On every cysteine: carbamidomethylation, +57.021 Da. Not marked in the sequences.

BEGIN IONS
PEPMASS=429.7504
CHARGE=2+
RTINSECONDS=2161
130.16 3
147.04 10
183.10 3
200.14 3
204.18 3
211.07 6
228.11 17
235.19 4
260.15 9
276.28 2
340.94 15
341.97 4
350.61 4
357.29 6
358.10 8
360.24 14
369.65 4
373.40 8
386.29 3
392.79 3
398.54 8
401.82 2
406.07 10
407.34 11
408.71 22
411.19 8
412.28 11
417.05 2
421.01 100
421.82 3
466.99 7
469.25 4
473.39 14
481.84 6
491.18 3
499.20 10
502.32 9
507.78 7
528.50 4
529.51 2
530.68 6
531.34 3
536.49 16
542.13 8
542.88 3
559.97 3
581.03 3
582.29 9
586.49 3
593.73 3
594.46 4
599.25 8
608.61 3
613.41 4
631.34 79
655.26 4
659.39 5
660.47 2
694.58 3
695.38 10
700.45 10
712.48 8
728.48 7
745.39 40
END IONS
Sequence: LNEEIIK, confident
Mods: none; Formula: C38H67N9O13; Error: +0.5 ppm; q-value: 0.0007; From protein: HPr kinase/phosphorylase (hprK, A6QF68); Precursor neutral mass: 857.486 Da
Peak annotations:
  130.16 y1-NH3
  147.04 y1
  200.14 a2
  211.07 b2-NH3
  228.11 b2
  260.15 y2
  357.29 b3
  421.01 precursor-H2O++
  469.25 b4-NH3
  502.32 y4
  582.29 b5-NH3
  599.25 b5
  613.41 y5-H2O
  631.34 y5
  695.38 b6-NH3
  712.48 b6
  745.39 y6

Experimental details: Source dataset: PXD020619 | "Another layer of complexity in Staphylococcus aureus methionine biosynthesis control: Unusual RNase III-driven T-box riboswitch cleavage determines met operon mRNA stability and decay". The sample was sourced from Staphylococcus aureus subsp. aureus str. Newman. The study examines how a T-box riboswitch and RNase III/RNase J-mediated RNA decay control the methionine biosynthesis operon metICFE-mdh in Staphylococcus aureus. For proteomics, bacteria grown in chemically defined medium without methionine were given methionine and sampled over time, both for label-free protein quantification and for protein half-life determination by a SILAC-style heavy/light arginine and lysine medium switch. The proteins had been digested by trypsin. The data were collected using CID fragmentation. MS2 resolution: low (0.5 m/z tolerance).